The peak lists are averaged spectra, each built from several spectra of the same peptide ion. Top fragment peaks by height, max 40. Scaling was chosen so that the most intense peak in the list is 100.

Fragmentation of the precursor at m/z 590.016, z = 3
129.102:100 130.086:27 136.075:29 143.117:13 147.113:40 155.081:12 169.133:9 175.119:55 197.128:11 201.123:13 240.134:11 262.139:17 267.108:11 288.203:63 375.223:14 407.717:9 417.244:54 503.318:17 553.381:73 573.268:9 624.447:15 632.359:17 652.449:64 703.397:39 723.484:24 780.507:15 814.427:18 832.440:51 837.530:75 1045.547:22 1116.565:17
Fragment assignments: 129.102 [y1-18], 130.086 [y1-17], 147.113 [y1], 262.139 [y2], 375.223 [y3], 407.717 [y7-18(2+)], 503.318 [y4], 553.381 [b5], 624.447 [a6], 632.359 [y5], 652.449 [b6], 703.397 [y6], 723.484 [b7], 780.507 [b8], 814.427 [y7-18], 832.440 [y7], 837.530 [b9], 1045.547 [y10]
Proposed peptide: IRAVLVAGGVEAEKLDK (confident)
Molecular formula: C78H138N22O24

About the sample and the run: Origin (species): Escherichia coli. The fragments were produced by HCD.